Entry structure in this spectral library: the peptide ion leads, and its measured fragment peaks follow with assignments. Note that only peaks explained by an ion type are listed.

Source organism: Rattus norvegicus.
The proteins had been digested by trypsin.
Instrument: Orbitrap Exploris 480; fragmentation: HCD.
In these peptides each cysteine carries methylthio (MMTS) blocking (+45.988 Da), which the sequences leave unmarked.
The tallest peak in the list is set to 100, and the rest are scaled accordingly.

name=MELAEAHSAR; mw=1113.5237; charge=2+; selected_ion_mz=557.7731
854.446 (I=100) "y8"
261.090 (I=99) "b2"
741.362 (I=97) "y7"
233.095 (I=65) "a2"
670.326 (I=59) "y6"
541.285 (I=54) "y5"
175.119 (I=41) "y1"
110.071 (I=37) "immonium H"
374.171 (I=33) "b3"
427.727 (I=32) "y8(2+)"
983.494 (I=29) "y9"
470.247 (I=23) "y4"
333.191 (I=22) "y3"
371.186 (I=21) "y7(2+)"
Confidence in the match: 99%

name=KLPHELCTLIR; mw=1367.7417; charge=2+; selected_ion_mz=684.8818
564.288 (I=100) "y9(2+)"
893.459 (I=44) "y7"
515.762 (I=40) "y8(2+)"
1127.571 (I=36) "y9"
110.071 (I=18) "immonium H"
764.419 (I=14) "y6"
175.119 (I=14) "y1"
1030.518 (I=13) "y8"
620.831 (I=9) "y10(2+)"
676.363 (I=7) "parent-NH3(2+)"
555.284 (I=7) "y9-H2O(2+)"
651.331 (I=6) "y5"
Confidence in the match: 99%

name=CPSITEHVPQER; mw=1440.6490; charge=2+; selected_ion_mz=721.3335
529.272 (I=100) "y4"
995.490 (I=82) "y8"
765.399 (I=48) "y6"
316.078 (I=32) "b3-H2O"
628.340 (I=30) "y5"
646.833 (I=30) "y11(2+)"
334.089 (I=30) "b3"
894.441 (I=29) "y7"
913.388 (I=27) "b8"
1195.606 (I=23) "y10"
712.330 (I=22) "parent-H2O(2+)"
814.322 (I=21) "b7"
219.062 (I=17) "a2"
429.161 (I=15) "b4-H2O"
498.249 (I=14) "y8(2+)"
175.119 (I=14) "y1"
598.307 (I=13) "y10(2+)"
1108.574 (I=13) "y9"
554.790 (I=12) "y9(2+)"
247.057 (I=11) "b2"
419.179 (I=9) "a4"
786.331 (I=8) "a7"
885.396 (I=7) "a8"
589.301 (I=6) "y10-H2O(2+)"
677.258 (I=6) "b6"
548.219 (I=6) "b5"
659.250 (I=6) "b6-H2O"
383.204 (I=5) "y6(2+)"
512.251 (I=5) "y4-NH3"
110.071 (I=5) "immonium H"
447.172 (I=5) "b4"
280.166 (I=4) "internal-PSI-H2O"
298.176 (I=4) "internal-PSI"
173.128 (I=4) "internal-SI-CO"
637.826 (I=4) "y11-H2O(2+)"
796.305 (I=3) "b7-H2O"
368.154 (I=3) "internal-TEH"
1267.536 (I=3) "b11"
185.092 (I=3) "internal-PS"
432.219 (I=3) "y3"
304.161 (I=3) "y2"
467.223 (I=3) "internal-TEHV"
978.469 (I=3) "y8-NH3"
977.473 (I=2) "y8-H2O"
167.082 (I=2) "internal-PS-H2O"
237.133 (I=2) "internal-HV"
447.723 (I=2) "y7(2+)"
201.122 (I=2) "internal-SI"
226.118 (I=2) "internal-PQ"
215.138 (I=2) "internal-IT"
528.264 (I=2) "internal-PSITE"
545.782 (I=2) "y9-H2O(2+)"
399.227 (I=2) "internal-PSIT"
112.087 (I=1) "immonium R-NH3"
Confidence in the match: 99%

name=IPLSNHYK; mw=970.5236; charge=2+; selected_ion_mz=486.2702
429.726 (I=100) "y7(2+)"
129.102 (I=69) "y1-H2O"
147.113 (I=69) "y1"
561.279 (I=65) "y4"
110.071 (I=54) "immonium H"
858.445 (I=35) "y7"
648.308 (I=30) "y5"
761.394 (I=28) "y6"
130.086 (I=26) "y1-NH3"
183.148 (I=23) "a2"
211.145 (I=12) "b2"
421.216 (I=10) "y7-NH3(2+)"
420.722 (I=9) "y7-H2O(2+)"
544.255 (I=9) "y4-NH3"
630.306 (I=9) "y5-H2O"
310.176 (I=6) "y2"
Confidence in the match: 99%